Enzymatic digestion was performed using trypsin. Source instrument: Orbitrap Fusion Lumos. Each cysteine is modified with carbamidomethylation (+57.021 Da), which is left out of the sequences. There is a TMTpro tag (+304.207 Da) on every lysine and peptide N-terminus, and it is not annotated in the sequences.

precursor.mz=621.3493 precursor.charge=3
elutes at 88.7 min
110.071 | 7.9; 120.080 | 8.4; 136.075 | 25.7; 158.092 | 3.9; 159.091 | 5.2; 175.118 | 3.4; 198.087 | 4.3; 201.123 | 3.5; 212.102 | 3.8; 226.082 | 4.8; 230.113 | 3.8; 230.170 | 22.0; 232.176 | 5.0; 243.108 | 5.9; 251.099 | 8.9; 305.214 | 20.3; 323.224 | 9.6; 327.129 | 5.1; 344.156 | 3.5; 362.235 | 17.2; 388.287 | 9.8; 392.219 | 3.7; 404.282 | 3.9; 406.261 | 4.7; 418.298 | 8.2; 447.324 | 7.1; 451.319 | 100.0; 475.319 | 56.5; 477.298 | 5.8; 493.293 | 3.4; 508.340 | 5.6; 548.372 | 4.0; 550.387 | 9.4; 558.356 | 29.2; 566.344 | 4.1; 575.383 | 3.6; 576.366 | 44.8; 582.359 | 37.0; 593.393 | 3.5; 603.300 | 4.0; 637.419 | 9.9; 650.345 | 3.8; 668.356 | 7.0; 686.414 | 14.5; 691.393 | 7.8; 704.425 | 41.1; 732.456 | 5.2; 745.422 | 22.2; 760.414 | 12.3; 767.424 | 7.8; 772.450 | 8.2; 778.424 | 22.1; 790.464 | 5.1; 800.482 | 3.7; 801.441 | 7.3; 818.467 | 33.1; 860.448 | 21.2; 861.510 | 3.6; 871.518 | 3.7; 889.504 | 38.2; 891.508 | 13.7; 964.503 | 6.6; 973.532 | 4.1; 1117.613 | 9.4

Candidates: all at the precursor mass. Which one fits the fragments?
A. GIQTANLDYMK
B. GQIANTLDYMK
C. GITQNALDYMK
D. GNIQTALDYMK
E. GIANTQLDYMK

Answer: C (GITQNALDYMK). Matched b and y ions: 10 for A, 8 for B, 12 for C, 9 for D and 9 for E.

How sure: 99%
Fragment annotation:
* 451.319 = y1
* 582.359 = y2
* 745.422 = y3
* 860.448 = y4
* 973.532 = y5
* 362.235 = b1
* 475.319 = b2
* 576.366 = b3
* 704.425 = b4
* 818.467 = b5
* 889.504 = b6
* 1117.613 = b8
* 558.356 = b3-H2O
* 686.414 = b4-H2O
* 801.441 = b5-NH3
* 447.324 = a2
* 548.372 = a3
* 861.510 = a6
* 212.102 = internal TQ-H2O
* 230.113 = internal TQ
* 243.108 = internal QN
* 344.156 = internal TQN
* 136.075 = Imm-Y
* 305.214 = cleaved tag